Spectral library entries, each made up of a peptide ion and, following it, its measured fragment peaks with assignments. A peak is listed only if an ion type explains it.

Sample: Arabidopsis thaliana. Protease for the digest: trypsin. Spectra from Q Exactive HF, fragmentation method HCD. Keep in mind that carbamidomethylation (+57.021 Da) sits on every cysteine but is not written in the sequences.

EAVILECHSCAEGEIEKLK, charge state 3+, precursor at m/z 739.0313
	(173.092,46) a2
	(183.077,18) b2-H2O
	(201.087,82) b2
	(260.197,17) y2
	(282.145,17) b3-H2O
	(300.156,49) b3
	(395.230,18) b4-H2O
	(700.846,22) y12(2+)
	(780.862,33) y13(2+)
	(781.363,39) y13(2+)+i
	(816.487,23) y7
	(845.382,45) y14(2+)
	(901.925,100) y15(2+)
	(958.467,61) y16(2+)
	(1008.001,19) y17(2+)
	(1176.599,18) y10
	(1263.627,24) y11
Certainty: confident, 99%

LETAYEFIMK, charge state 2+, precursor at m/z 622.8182
	(147.113,26) y1
	(215.139,100) a2
	(243.134,59) b2
	(278.153,28) y2
	(326.172,13) b3-H2O
	(391.238,18) y3
	(440.181,20) internal-YEF
	(465.197,13) internal-ETAY
	(538.307,27) y4
	(667.351,24) y5
	(830.411,52) y6
	(901.451,29) y7
	(1002.497,66) y8
	(1113.525,10) y9-H2O
	(1131.544,15) y9
Certainty: confident, 99%

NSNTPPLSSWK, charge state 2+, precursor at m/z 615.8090
	(147.113,9) y1
	(159.092,14) imm(W)
	(174.088,14) a2
	(202.082,24) b2
	(407.727,12) y7(2+)
	(458.250,22) y8(2+)
	(507.256,11) y4
	(607.298,10) p-NH3(2+)
	(717.394,29) y6
	(814.446,100) y7
	(915.495,21) y8
	(1029.535,12) y9
Certainty: confident, 99%

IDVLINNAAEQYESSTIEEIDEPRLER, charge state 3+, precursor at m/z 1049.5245
	(175.119,8) y1
	(185.165,5) internal-VL-CO
	(199.180,5) internal-LI-CO
	(201.123,5) a2
	(213.160,7) internal-VL
	(215.103,6) internal-DV
	(227.175,5) internal-LI
	(229.094,3) internal-NN
	(229.118,28) b2
	(300.131,4) internal-NNA
	(300.192,7) a3
	(328.187,89) b3
	(335.703,6) y5(2+)
	(400.225,7) y6(2+)
	(413.275,13) a4
	(441.271,37) b4
	(514.287,4) y8(2+)
	(554.356,6) b5
	(578.804,3) y9(2+)
	(643.327,5) y10(2+)
	(653.374,3) y5-NH3
	(670.400,22) y5
	(793.904,3) y13(2+)
	(794.408,3) y13(2+)+i
	(799.442,35) y6
	(836.450,3) b8-NH3
	(837.422,10) y14(2+)
	(853.476,3) b8
	(901.943,9) y15(2+)
	(983.475,16) y16(2+)
	(1038.505,3) y17-H2O(2+)
	(1038.996,8) y17-NH3(2+)
	(1047.506,18) y17(2+)
	(1103.021,5) y18-H2O(2+)
	(1112.026,26) y18(2+)
	(1147.544,50) y19(2+)
	(1156.600,4) y9
	(1183.064,34) y20(2+)
	(1231.578,7) y21-NH3(2+)
	(1240.090,33) y21(2+)
	(1288.599,23) y22-NH3(2+)
	(1297.113,100) y22(2+)
	(1345.140,10) y23-NH3(2+)
	(1353.644,54) y23(2+)
	(1401.682,3) y24-NH3(2+)
	(1410.186,17) y24(2+)
	(1459.722,4) y25(2+)
Certainty: confident, 99%

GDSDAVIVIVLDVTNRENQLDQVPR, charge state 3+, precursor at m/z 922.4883
	(173.055,5) b2
	(175.119,9) y1
	(185.165,10) internal-VI-CO
	(213.159,10) internal-VI
	(229.118,5) internal-LD
	(242.150,6) internal-QL
	(272.172,7) y2
	(274.103,11) internal-SDA
	(357.104,7) b4-H2O
	(375.114,7) b4
	(428.138,8) b5-H2O
	(446.152,15) b5
	(499.299,22) y4
	(527.209,8) b6-H2O
	(545.219,19) b6
	(658.303,11) b7
	(757.374,8) b8
	(784.910,22) y13(2+)
	(842.425,17) y14(2+)
	(898.967,18) b17(2+)
	(948.502,31) y16(2+)
	(1005.044,54) y17(2+)
	(1054.579,74) y18(2+)
	(1102.604,8) y19-NH3(2+)
	(1111.121,100) y19(2+)
	(1160.658,31) y20(2+)
	(1196.167,5) y21(2+)
	(1196.676,13) y21(2+)+i
	(1253.675,5) y22(2+)
Certainty: confident, 99%